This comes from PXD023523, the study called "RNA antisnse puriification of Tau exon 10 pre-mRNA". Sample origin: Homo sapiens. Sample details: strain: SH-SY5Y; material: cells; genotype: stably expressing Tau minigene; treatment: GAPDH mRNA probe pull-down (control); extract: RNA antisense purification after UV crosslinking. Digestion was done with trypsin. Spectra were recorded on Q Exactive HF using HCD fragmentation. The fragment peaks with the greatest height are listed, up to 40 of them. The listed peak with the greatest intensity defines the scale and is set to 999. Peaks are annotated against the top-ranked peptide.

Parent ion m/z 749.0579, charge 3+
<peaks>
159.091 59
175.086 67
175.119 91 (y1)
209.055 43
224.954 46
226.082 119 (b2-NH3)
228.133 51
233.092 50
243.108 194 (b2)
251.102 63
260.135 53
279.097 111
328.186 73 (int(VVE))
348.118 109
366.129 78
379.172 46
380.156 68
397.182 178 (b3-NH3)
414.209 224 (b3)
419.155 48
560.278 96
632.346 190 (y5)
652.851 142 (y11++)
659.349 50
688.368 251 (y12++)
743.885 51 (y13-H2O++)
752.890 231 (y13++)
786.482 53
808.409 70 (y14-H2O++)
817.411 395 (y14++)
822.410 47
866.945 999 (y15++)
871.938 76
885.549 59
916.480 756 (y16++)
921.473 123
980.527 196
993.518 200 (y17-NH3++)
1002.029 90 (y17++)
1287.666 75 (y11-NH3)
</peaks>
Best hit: NQK[+43.0058]VVEEAPSIFLDAETRR (confidence 90%)
Chemical formula: C96H157N29O33 | Theoretical neutral mass: 2244.1499 Da | Matched intensity: 73% | From protein: Propionyl-CoA carboxylase alpha chain, mitochondrial (PCCA, P05165) | Organism: Homo sapiens | Neutral mass: 2244.152 Da | Order not shown by the fragments: N1-Q2, P9-D14, A15-R18